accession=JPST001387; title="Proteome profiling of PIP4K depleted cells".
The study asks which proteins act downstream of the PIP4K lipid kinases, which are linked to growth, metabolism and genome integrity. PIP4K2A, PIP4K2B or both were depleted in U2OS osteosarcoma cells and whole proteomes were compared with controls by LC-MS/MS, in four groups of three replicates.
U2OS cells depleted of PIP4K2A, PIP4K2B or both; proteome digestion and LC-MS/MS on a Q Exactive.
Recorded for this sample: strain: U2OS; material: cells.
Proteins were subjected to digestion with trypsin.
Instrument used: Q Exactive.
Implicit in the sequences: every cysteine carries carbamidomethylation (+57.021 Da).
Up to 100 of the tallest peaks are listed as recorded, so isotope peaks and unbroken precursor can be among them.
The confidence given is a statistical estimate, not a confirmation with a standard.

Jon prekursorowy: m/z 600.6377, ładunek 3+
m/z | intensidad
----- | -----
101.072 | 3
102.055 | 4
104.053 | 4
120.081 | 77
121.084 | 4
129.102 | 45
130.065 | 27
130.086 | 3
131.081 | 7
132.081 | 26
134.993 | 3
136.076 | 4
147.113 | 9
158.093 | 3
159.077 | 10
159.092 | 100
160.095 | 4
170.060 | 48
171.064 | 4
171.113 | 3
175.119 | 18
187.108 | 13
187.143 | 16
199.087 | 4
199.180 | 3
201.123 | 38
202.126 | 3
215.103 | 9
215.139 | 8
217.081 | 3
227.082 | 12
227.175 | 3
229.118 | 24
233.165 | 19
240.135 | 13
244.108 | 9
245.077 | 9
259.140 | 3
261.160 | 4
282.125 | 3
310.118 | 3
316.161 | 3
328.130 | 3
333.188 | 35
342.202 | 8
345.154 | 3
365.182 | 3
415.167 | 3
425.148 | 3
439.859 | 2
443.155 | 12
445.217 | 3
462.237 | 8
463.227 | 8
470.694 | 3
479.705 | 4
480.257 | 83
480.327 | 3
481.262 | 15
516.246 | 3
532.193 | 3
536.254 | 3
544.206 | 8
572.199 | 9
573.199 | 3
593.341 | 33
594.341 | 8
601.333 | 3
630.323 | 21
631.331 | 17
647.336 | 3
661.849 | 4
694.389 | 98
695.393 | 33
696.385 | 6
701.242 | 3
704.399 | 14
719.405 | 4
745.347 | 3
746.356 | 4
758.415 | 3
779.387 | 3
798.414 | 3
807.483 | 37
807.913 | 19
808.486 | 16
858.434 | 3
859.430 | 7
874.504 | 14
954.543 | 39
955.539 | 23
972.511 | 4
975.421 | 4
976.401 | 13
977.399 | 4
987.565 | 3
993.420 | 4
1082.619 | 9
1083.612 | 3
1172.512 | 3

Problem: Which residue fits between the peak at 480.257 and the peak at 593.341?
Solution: Delta = 113.084; match: leucine or isoleucine (L/I) (residue mass 113.084).

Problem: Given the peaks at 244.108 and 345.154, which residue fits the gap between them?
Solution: The distance between the peaks is 101.046, which fits the residue mass of threonine (T), 101.048.

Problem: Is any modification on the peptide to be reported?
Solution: No modifications to list.

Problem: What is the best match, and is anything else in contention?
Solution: WGTDEEKFITIFGTR
Confidence: 99%

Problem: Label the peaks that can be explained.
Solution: [(102.055, "immonium E"), (120.081, "immonium F"), (121.084, "immonium F M+1"), (131.081, "GT-CO internal"), (158.093, "y(1)-NH3"), (159.077, "GT internal"), (159.092, "immonium W"), (160.095, "immonium W M+1"), (175.119, "y(1)"), (187.143, "IT-CO internal"), (215.139, "IT internal"), (217.081, "TD internal"), (233.165, "FI-CO internal"), (244.108, "b(2)"), (245.077, "DE internal"), (259.140, "y(2)-NH3"), (261.160, "FI internal"), (316.161, "y(3)-NH3"), (333.188, "y(3)"), (345.154, "b(3)"), (463.227, "y(4)-NH3"), (480.257, "y(4)"), (481.262, "y(4) M+1"), (593.341, "y(5)"), (594.341, "y(5) M+1"), (694.389, "y(6)"), (695.393, "y(6) M+1"), (798.414, "y(14)-H2O++"), (954.543, "y(8)"), (955.539, "y(8) M+1"), (975.421, "b(8)-H2O"), (976.401, "b(8)-NH3"), (977.399, "b(8)-NH3 M+1")]

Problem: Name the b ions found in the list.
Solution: b2 and b3.

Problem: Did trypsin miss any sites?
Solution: 1: after K7.